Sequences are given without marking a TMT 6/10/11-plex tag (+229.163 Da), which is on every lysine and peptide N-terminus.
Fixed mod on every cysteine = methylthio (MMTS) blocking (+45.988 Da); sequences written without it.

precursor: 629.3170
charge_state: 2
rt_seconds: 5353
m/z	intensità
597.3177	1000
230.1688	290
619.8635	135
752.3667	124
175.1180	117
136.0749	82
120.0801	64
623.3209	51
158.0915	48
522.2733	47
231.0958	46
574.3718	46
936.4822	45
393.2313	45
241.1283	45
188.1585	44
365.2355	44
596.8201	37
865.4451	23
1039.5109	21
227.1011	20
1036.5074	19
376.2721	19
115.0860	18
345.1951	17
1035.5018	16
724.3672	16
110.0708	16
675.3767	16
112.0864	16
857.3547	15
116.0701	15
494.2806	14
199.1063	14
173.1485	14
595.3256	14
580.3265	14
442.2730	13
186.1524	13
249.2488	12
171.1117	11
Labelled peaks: 175.1180 -> y1 +R | 393.2313 -> b1 +Y | 522.2733 -> b2 +E | 623.3209 -> b3 +T | 752.3667 -> b4 +E | 865.4451 -> b5 +L | 936.4822 -> b6 +A | 158.0915 -> y1-NH3 | 442.2730 -> y4-CH4SO | 365.2355 -> a1 | 494.2806 -> a2 | 595.3256 -> a3 | 724.3672 -> a4 | 597.3177 -> precursor-CH4SO++ | 112.0864 -> imm(R-NH3) | 136.0749 -> imm(Y) | 230.1688 -> intact tag
Suggested sequence: YETELAM(+15.99)R
Confidence: secure, 99%
Not ruled out: nothing close
Monoisotopic mass: 1256.6274 Da | Matched intensity: 74% | Bond coverage: 7 of 7 | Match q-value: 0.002 | Measured neutral mass: 1256.619 Da

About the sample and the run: Organisms in this study: Mus musculus and Rattus norvegicus. The proteins had been digested by trypsin. MS used: Q Exactive HF.